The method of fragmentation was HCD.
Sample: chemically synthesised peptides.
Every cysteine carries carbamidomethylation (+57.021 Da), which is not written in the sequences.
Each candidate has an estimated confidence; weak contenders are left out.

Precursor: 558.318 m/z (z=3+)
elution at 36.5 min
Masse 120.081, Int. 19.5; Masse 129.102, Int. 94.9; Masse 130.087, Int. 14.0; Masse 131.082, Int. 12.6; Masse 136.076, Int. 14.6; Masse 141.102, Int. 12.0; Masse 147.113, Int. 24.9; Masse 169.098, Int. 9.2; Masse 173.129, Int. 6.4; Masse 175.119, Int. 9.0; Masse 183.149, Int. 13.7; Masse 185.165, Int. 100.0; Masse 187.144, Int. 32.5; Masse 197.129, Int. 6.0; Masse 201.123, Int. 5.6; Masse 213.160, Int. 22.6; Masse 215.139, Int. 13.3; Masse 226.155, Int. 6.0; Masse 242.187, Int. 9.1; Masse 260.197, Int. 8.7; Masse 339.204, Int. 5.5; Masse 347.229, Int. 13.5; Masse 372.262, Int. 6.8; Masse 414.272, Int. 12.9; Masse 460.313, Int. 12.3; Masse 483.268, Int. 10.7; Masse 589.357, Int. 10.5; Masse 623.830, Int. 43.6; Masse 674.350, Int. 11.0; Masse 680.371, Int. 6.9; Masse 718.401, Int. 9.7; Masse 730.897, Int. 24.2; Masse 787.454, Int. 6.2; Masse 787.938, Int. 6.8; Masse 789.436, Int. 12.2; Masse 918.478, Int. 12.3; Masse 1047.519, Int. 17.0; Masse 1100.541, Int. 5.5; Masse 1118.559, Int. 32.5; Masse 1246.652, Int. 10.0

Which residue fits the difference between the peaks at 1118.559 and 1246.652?
gap=128.093; residue=lysine (K); residue mass=128.095

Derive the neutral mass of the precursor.
It is 1671.932 Da, since (m/z − 1.00728) × 3 gives that value.

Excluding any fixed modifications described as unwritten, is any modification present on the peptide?
No modifications to list.

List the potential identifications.
VITLKAEEAEELSIK, 99%

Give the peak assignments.
y(1) at 147.11, y(2) at 260.20, y(3) at 347.23, y(4) at 460.31, y(5) at 589.36, y(6) at 718.40, y(7) at 789.44, y(8) at 918.48, y(9) at 1047.52, y(10) at 1118.56, y(11) at 1246.65, y(11)²⁺ at 623.83, y(12)²⁺ at 680.37, y(13)²⁺ at 730.90, b(2) at 213.16, y(1)-H2O at 129.10, y(1)-NH3 at 130.09, y(2)-H2O at 242.19, y(10)-H2O at 1100.54, a(2) at 185.17, int. LS-CO at 173.13, int. IT-CO at 187.14, int. IT-H2O at 197.13, int. LS at 201.12, int. IT at 215.14, int. TLKA at 414.27

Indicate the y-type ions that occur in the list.
y1, y2, y3, y4, y5, y6, y7, y8, y9, y10, y11, y12 and y13.